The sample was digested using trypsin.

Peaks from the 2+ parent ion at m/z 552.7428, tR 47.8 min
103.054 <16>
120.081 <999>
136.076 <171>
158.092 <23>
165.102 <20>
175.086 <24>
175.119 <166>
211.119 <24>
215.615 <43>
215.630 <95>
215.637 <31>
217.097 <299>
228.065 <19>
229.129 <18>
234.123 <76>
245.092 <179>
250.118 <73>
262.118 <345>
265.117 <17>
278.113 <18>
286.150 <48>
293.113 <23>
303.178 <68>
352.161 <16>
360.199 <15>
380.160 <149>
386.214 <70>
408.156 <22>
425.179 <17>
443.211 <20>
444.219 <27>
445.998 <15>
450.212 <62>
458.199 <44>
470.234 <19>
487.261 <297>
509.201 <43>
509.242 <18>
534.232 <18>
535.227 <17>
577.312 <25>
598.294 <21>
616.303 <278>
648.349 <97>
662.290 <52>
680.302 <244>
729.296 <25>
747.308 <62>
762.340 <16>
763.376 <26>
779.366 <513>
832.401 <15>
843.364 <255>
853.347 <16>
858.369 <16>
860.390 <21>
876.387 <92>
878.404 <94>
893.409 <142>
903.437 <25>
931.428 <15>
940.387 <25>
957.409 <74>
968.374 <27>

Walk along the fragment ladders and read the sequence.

Charge 2+ and m/z 552.7428 put the neutral mass of the precursor at 1103.471 Da.

y series (read from the C-terminus; start 19.018, water plus a proton):
y1 175.119: +156.101 = R
y2 303.178: +128.059 = Q
y3 450.212: +147.034 = M(+15.99)
y5 680.302: +230.090 = a gap, perhaps E + T, or M + V
y6 843.364: +163.062 = Y
y7 957.409: +114.045 = N
From the final y ion to the full peptide (MH+): 147.07 = F

b ladder, read from the N-terminal end, beginning with a proton (1.007):
b2 262.118: +261.111 = a gap, perhaps F + N
b3 425.179: +163.061 = Y

These singly charged ions give only part of the sequence: FNY(230.090 Da)M(+15.99)QR.

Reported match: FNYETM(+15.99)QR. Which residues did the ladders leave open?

ET weighs 230.090, for the gap of 230.090.
Total: 1103.471 Da calculated, 1103.471 Da from the precursor.

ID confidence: 0.99
Peak annotations:
175.119 y1
303.178 y2
450.212 y3
680.302 y5
843.364 y6
957.409 y7
262.118 b2
425.179 b3
158.092 y1-NH3
286.150 y2-NH3
386.214 y3-CH4SO
487.261 y4-CH4SO
534.232 y4-NH3
616.303 y5-CH4SO
662.290 y5-H2O
779.366 y6-CH4SO
893.409 y7-CH4SO
940.387 y7-NH3
245.092 b2-NH3
408.156 b3-NH3
234.123 a2
250.118 int(NY-CO)
265.117 int(YE-CO)
278.113 int(NY)
293.113 int(YE)
120.081 imm F
136.076 imm Y